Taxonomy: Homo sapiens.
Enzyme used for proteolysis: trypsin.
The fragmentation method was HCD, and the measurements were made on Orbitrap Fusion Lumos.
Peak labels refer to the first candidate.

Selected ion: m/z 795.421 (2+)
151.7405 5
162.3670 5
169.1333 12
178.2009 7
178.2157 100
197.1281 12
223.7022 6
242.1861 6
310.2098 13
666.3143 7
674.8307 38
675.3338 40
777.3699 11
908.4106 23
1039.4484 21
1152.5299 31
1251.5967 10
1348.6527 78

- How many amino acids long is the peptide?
  Number of residues: 12.

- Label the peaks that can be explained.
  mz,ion
777.3699,y5
908.4106,y6 +M
1039.4484,y7 +M
1152.5299,y8 +L
1251.5967,y9 +V
1348.6527,y10 +P
674.8307,y10++
242.1861,b2 +IK
666.3143,y10-NH3++
169.1333,int. PV-CO
197.1281,int. PV
310.2098,int. PVL
675.3338,y10++ M+1

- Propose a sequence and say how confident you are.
  IKPVLMMNK[+114.0429]MDR - 99%